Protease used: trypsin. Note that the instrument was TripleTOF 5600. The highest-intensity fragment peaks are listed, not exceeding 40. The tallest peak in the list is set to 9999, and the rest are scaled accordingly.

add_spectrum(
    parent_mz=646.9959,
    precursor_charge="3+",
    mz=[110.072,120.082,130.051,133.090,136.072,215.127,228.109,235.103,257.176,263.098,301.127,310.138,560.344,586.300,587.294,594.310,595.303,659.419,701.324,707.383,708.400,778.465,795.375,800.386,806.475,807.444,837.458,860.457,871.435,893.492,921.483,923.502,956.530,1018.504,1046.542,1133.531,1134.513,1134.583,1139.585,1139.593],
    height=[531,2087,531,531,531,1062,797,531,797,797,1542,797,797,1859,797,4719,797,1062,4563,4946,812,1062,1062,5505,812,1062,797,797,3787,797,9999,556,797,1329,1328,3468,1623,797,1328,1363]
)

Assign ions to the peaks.
120.082	immonium F
257.176	a2
310.138	PPD internal
586.300	y4
594.310	b5
701.324	y5
707.383	b6
800.386	y6
871.435	y7
893.492	a8
921.483	b8
1018.504	y8
1133.531	y9
1139.585	b10

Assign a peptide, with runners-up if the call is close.
RQPPDLVDFAVDYFTR
ID confidence: 99%
Not ruled out: nothing close